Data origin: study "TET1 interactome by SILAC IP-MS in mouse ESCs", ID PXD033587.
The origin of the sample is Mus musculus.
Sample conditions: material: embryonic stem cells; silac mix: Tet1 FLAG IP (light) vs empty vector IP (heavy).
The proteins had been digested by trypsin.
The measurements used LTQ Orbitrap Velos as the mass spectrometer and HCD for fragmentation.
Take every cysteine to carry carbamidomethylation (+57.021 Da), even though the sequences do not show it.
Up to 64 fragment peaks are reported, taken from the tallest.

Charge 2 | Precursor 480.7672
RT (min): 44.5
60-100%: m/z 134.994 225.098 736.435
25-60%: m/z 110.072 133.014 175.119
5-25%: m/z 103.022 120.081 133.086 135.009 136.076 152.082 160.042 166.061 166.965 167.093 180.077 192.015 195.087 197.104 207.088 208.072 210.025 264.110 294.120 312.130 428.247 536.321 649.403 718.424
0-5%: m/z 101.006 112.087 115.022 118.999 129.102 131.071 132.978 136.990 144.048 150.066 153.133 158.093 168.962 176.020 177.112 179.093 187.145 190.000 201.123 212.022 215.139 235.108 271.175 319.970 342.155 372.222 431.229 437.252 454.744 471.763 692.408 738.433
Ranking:
- SHSIFTIR (99%)
Chemical formula: C43H69N13O12
Theoretical neutral mass: 959.5189 Da
Intensity explained: 52%
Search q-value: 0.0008
Protein: Kinesin-like protein KIF20B (Kif20b, Q80WE4)
Precursor neutral mass: 959.520 Da
Order not shown by the fragments: F5-I7
Matched peaks: 225.10 b2, 736.44 y6, 110.07 imm(H), 175.12 y1, 649.40 y5, 197.10 a2, 536.32 y4, 120.08 imm(F), 294.12 b3-H2O, 428.25 y7-H2O^2+, 312.13 b3, 718.42 y6-H2O, 207.09 b2-H2O, 437.25 y7^2+, 471.76 precursor-H2O^2+, 158.09 y1-NH3, 271.18 y2-NH3, 215.14 int. TI, 372.22 y3-NH3, 201.12 int. SI, 187.15 int. TI-CO, 112.09 imm(R-NH3)